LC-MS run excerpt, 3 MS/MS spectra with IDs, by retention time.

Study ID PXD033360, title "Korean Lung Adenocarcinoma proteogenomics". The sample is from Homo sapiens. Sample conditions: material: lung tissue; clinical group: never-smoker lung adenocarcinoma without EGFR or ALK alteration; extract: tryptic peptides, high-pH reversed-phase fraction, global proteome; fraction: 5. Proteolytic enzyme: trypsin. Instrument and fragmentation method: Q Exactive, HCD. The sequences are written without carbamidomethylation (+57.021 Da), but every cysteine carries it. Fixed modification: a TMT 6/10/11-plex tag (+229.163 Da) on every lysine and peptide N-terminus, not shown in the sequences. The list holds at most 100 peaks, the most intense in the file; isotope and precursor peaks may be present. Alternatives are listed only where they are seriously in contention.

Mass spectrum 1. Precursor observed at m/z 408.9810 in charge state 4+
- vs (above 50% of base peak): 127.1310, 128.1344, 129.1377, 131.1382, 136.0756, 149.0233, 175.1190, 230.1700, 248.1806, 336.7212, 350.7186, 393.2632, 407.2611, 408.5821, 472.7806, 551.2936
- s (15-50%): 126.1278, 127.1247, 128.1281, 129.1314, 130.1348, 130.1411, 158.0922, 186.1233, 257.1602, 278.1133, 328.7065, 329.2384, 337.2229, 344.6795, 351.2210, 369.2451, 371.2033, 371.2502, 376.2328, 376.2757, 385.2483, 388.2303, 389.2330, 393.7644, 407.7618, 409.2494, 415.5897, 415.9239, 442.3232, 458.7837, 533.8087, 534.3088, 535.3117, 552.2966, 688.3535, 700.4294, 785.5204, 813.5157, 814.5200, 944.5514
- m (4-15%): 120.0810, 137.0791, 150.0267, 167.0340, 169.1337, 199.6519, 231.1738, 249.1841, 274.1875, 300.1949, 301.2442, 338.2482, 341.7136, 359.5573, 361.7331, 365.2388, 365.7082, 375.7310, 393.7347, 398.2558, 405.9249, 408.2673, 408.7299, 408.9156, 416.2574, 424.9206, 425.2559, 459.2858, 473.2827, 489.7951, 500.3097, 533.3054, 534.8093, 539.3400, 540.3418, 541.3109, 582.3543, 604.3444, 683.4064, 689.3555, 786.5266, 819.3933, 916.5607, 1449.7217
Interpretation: RVNTLMHYNVR selected as M+1
Reliability: very strong, 99%
Fragment assignments:
230.1700 → whole tag
136.0756 → immonium Y
551.2936 → y4
175.1190 → y1
129.1377 → reporter ion
128.1344 → reporter ion
407.2611 → b5++
127.1310 → reporter ion
131.1382 → reporter ion
350.7186 → b4++
472.7806 → b6++
130.1348 → reporter ion
129.1314 → reporter ion
128.1281 → reporter ion
388.2303 → y3
126.1278 → reporter ion
130.1411 → reporter ion
127.1247 → reporter ion
552.2966 → y4 13C
813.5157 → b5
351.2210 → b4++ 13C
158.0922 → y1-NH3
944.5514 → b6
407.7618 → b5++ 13C
344.6795 → y5++
700.4294 → b4
814.5200 → b5 13C
785.5204 → a5
257.1602 → y2-NH3
688.3535 → y5
389.2330 → y3 13C
371.2033 → y3-NH3
274.1875 → y2
473.2827 → b6++ 13C
231.1738 → whole tag 13C
683.4064 → b4-NH3
137.0791 → immonium Y 13C
916.5607 → a6
300.1949 → b3++
398.2558 → b5-H2O++
541.3109 → b7++
819.3933 → y6
689.3555 → y5 13C
582.3543 → b3-NH3
341.7136 → b4-H2O++
408.7299 → parent++++
786.5266 → a5 13C
408.2673 → b5++ 13C2

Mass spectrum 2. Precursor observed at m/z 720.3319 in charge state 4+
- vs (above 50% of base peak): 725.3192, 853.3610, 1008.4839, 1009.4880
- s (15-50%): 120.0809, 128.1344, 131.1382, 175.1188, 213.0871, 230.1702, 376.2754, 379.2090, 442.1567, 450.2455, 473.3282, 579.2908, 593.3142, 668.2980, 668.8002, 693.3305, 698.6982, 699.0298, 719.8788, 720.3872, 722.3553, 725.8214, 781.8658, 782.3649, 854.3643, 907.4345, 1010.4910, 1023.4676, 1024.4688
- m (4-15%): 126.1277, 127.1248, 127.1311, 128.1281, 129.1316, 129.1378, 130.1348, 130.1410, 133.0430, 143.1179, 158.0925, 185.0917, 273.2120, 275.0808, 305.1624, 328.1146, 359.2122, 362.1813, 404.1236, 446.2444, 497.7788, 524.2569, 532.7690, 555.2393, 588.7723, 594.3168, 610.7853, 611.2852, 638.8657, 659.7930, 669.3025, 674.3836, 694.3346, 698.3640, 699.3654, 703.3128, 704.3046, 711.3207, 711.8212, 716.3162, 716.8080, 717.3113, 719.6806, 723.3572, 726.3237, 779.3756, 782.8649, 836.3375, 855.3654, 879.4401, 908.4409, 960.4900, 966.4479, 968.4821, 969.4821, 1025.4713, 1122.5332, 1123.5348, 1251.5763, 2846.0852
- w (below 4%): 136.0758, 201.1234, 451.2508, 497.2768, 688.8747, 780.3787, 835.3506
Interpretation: ESFEGQM(+15.99)TEDNIEVGICNEAGFR selected as M+1
Reliability: strong, 85%
Close rivals: none of these (very weak, 15%)
Fragment assignments:
853.3610 → y7
175.1188 → y1
1023.4676 → y9
450.2455 → y4
693.3305 → y6
907.4345 → b6
854.3643 → y7 13C
1024.4688 → y9 13C
722.3553 → b4
230.1702 → whole tag
379.2090 → y3
593.3142 → b3
131.1382 → reporter ion
579.2908 → y5
120.0809 → immonium F
128.1344 → reporter ion
129.1316 → reporter ion
129.1378 → reporter ion
359.2122 → b1
133.0430 → immonium C(cam)
127.1311 → reporter ion
779.3756 → b5
723.3572 → b4 13C
908.4409 → b6 13C
446.2444 → b2
127.1248 → reporter ion
130.1410 → reporter ion
966.4479 → y8
1122.5332 → y10
855.3654 → y7 13C2
128.1281 → reporter ion
694.3346 → y6 13C
130.1348 → reporter ion
1123.5348 → y10 13C
594.3168 → b3 13C
879.4401 → a6
126.1277 → reporter ion
836.3375 → y7-NH3
404.1236 → int. CNE
158.0925 → y1-NH3
305.1624 → y2-NH3
362.1813 → y3-NH3
1025.4713 → y9 13C2
1251.5763 → y11
780.3787 → b5 13C
451.2508 → y4 13C
835.3506 → y7-H2O

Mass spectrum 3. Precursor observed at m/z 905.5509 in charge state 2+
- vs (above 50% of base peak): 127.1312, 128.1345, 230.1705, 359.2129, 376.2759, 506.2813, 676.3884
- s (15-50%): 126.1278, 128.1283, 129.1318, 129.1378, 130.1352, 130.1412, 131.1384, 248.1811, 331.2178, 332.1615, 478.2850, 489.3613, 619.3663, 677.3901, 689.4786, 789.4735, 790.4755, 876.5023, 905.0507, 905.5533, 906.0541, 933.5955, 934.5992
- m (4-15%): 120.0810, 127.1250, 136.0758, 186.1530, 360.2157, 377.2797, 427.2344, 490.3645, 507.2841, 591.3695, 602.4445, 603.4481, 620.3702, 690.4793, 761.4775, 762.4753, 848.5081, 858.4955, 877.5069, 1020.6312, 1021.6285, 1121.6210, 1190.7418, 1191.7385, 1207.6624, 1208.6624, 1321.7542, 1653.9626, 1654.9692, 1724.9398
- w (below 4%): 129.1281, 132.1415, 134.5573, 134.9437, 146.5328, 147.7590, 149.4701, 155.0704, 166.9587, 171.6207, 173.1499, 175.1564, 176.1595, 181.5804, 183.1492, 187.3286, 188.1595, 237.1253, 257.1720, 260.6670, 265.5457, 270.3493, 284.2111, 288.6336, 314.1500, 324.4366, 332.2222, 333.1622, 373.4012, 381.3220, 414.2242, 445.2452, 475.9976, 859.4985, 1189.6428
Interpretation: EFLGLSPFSLIK selected as M+1
Reliability: very strong, 99%
Fragment assignments:
128.1345 → reporter ion
230.1705 → whole tag
127.1312 → reporter ion
376.2759 → y1
359.2129 → b1
506.2813 → b2
676.3884 → b4
876.5023 → b6
933.5955 → y6
131.1384 → reporter ion
905.5533 → parent++ 13C
129.1318 → reporter ion
789.4735 → b5
619.3663 → b3
128.1283 → reporter ion
130.1412 → reporter ion
905.0507 → parent++
489.3613 → y2
331.2178 → a1
677.3901 → b4 13C
934.5992 → y6 13C
130.1352 → reporter ion
689.4786 → y4
478.2850 → a2
906.0541 → parent++ 13C2
129.1378 → reporter ion
790.4755 → b5 13C
126.1278 → reporter ion
332.1615 → int. SPF
1021.6285 → y7 13C
761.4775 → a5
877.5069 → b6 13C
127.1250 → reporter ion
858.4955 → b6-H2O
1190.7418 → y9
620.3702 → b3 13C
591.3695 → a3
602.4445 → y3
507.2841 → b2 13C
1020.6312 → y7
360.2157 → b1 13C
848.5081 → a6
1207.6624 → b9
377.2797 → y1 13C
120.0810 → immonium F
603.4481 → y3 13C
762.4753 → a5 13C
1191.7385 → y9 13C
690.4793 → y4 13C
490.3645 → y2 13C
1208.6624 → b9 13C
1189.6428 → b9-H2O
859.4985 → b6-H2O 13C
445.2452 → int. LSPF
314.1500 → int. SPF-H2O
332.2222 → a1 13C
333.1622 → int. SPF 13C
132.1415 → reporter ion 13C
129.1281 → reporter ion